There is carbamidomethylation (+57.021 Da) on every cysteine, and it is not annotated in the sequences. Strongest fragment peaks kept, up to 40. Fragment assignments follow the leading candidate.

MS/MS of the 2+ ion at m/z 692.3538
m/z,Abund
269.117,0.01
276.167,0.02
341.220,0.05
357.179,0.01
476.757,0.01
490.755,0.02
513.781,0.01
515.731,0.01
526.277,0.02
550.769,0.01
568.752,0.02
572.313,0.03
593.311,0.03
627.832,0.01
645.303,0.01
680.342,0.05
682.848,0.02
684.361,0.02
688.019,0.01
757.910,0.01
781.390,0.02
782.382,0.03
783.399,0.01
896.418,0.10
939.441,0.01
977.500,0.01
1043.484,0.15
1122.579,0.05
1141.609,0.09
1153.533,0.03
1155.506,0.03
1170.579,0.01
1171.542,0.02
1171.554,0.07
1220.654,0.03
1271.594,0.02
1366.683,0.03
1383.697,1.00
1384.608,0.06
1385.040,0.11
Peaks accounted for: 593.311 is y4+ | 680.342 is y5+ +S | 781.390 is y6+ +T | 896.418 is y7+ +D | 1043.484 is y8+ +F | 1171.542 is y9+ +Q | 341.220 is b3+ +LVQ | 1153.533 is y9-H2O+ | 1383.697 is parent+
Assignment: LVQFDTSM[+15.9949]K[+86.0368]GR
P(correct): 90%
Error: +4.8 ppm | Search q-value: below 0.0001 | Organism: Mus musculus

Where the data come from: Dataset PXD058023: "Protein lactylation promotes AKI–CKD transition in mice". The sample was sourced from Mus musculus. Recorded for this sample: material: kidney. Digestion enzyme: trypsin. Instrument = timsTOF Pro. Peaks come from MaxQuant's processed lists, in which most multiply charged fragments are given as 1+.